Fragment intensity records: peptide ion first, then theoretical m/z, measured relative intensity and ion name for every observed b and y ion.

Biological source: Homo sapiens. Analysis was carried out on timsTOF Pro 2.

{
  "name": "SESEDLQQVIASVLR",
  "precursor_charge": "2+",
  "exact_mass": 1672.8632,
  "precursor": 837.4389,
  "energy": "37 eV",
  "peak_list": [[545.341,100.0,"y5"],[433.157,81.1,"b4"],[1016.453,72.9,"b9"],[757.493,65.8,"y7"],[1129.537,60.4,"b10"],[661.268,57.7,"b6"],[917.385,55.9,"b8"],[1126.694,49.6,"y10"],[789.326,48.7,"b7"],[1013.610,46.9,"y9"],[548.183,45.9,"b5"],[658.425,39.6,"y6"],[885.552,38.7,"y8"],[1457.796,21.6,"y13"]]
}

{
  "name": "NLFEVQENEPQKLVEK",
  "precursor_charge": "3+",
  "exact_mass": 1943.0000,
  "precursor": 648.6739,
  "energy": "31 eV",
  "peak_list": [[858.944,100.0,"y14++"],[785.410,89.6,"y13++"],[607.325,25.5,"y10++"],[375.203,23.7,"b3"],[720.888,21.9,"y12++"],[485.782,16.8,"y8++"],[785.399,16.8,"b13++"],[616.403,15.7,"y5"],[504.245,15.3,"b4"],[915.486,15.3,"y15++"],[731.372,14.4,"b6"],[671.354,12.0,"y11++"],[970.557,12.0,"y8"],[841.514,11.7,"y7"],[899.455,10.6,"b15++"],[1213.642,10.6,"y10"],[228.134,10.0,"b2"],[488.308,9.1,"y4"],[276.155,8.9,"y2"],[375.224,8.6,"y3"],[728.857,7.5,"b12++"],[603.314,7.3,"b5"],[1084.600,6.9,"y9"],[860.415,2.2,"b7"],[1341.701,2.2,"y11"]]
}

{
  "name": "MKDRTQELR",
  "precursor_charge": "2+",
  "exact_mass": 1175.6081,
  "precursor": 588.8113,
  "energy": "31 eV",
  "peak_list": [[288.203,100.0,"y2"],[632.318,72.2,"b5"],[760.377,54.6,"b6"],[889.420,47.2,"b7"],[545.304,37.0,"y4"],[646.352,29.6,"y5"],[1002.504,19.4,"b8"]]
}